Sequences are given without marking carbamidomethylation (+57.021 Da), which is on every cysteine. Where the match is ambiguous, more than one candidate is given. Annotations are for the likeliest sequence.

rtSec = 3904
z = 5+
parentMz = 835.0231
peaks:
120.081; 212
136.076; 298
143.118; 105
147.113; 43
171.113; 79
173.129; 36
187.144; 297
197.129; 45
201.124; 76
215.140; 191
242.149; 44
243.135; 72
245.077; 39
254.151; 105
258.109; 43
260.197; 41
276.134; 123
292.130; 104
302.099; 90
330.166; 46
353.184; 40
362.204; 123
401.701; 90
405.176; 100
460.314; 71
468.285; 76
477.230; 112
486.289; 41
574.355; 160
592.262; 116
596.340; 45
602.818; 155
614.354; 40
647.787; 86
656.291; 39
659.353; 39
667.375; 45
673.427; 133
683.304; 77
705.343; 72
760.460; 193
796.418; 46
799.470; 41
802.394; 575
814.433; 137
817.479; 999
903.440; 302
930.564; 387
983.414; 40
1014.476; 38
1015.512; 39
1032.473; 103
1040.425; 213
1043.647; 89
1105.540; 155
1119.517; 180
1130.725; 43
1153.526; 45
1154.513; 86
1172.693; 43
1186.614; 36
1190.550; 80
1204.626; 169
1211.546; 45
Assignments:
120.08: immonium F
136.08: immonium Y
143.12: internal LG-CO
147.11: y1
171.11: internal LG
173.13: internal SL-CO
187.14: y3++
197.13: b2-H2O
201.12: internal SL
215.14: b2
242.15: internal LQ
243.14: internal LE
245.08: internal ED
258.11: internal QE
260.20: y2
276.13: internal FQ
292.13: internal YQ
302.10: internal DGE
330.17: internal SLE
405.18: internal FQE
460.31: y4
468.29: b5-H2O
486.29: b5
574.36: y5
596.34: b6-H2O
614.35: b6
667.38: b7-H2O
673.43: y6
760.46: y7
796.42: b8-H2O
799.47: y8-H2O
814.43: b8
817.48: y8
930.56: y9
1043.65: y10
1105.54: b10
1172.69: y11
1186.61: b11-H2O
1204.63: b11
Shortlist: {"TLASLQAEYQVLASLELQDGEDEGYFQELLGSVNSLLK": "90%"}
Mods: none; Chemical formula: C185H292N44O65; Error: -2.5 ppm; Backbone bonds with an ion: 17 of 37; Neutral mass: 4170.079 Da

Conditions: Source organism: Homo sapiens. Digestion: trypsin. Fragmentation was carried out by HCD.